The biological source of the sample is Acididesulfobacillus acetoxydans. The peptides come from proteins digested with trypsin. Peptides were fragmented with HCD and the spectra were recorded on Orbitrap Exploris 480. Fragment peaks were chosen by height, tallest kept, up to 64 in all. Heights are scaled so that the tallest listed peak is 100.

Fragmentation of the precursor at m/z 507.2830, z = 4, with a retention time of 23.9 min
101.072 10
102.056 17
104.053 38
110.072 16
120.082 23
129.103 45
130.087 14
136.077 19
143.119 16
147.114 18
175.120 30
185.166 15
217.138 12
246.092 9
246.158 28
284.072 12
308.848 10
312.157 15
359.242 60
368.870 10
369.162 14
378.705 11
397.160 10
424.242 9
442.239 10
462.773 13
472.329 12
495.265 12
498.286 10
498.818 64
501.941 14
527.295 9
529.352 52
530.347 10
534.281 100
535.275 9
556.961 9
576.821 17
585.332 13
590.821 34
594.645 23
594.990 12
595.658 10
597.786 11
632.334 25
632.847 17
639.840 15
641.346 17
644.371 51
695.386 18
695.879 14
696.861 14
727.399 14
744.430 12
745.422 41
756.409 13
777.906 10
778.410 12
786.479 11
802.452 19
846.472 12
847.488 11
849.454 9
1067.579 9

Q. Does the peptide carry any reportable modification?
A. None to report.

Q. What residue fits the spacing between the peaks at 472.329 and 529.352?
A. Peak-to-peak difference 57.023; matches glycine (G), residue mass 57.021.

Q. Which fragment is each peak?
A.
175.120 y1 +R
246.158 y2 +A
359.242 y3 +L
472.329 y4 +L
529.352 y5 +G
644.371 y6 +D
745.422 y7 +T
846.472 y8 +T
442.239 b4
756.409 b7 +KGE
378.705 b7²⁺
534.281 b10²⁺ +PVD
590.821 b11²⁺ +I
641.346 b12²⁺ +T
777.906 b15²⁺ +TDG
632.334 b12-H2O²⁺
143.119 a2
312.157 internal PVD
102.056 E immonium
778.410 b15²⁺ 13C

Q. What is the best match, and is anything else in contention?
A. GLDRKGEPVDITTDGLLAR
Confidence in the match: 0.99

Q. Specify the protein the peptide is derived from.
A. Peptide deformylase (def, A0A8S0WHK3), residues 109 to 127.